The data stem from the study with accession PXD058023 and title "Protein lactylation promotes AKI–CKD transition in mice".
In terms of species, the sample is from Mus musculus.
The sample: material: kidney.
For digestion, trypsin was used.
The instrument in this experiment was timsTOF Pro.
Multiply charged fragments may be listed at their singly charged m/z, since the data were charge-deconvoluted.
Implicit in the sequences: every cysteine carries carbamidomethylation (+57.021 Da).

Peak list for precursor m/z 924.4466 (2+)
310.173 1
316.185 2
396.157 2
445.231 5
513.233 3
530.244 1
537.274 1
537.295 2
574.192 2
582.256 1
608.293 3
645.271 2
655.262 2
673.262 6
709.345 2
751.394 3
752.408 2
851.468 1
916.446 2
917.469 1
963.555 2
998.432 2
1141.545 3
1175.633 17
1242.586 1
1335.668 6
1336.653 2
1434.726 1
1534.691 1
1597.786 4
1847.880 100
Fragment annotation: 537.274 -> y4, 751.394 -> y5, 963.555 -> y7, 1175.633 -> y9, 1335.668 -> y10, 1434.726 -> y11, 1597.786 -> y12, 513.233 -> b4, 673.262 -> b5, 998.432 -> b8, 709.345 -> y11-17^2+, 396.157 -> b3-18, 655.262 -> b5-18, 645.271 -> a5, 1847.880 -> prec
ID: YSYVCPDLVK[hydroxyisobutyryl]EFNK [0.90]
Bond coverage: 8 of 13
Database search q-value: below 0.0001
Source protein: Actin-related protein 3 (Actr3, Q99JY9)
Residues: 231-244
Taxon: Mus musculus
Residues whose order the peaks leave open: Y1-S2, P6-D7, E11-K14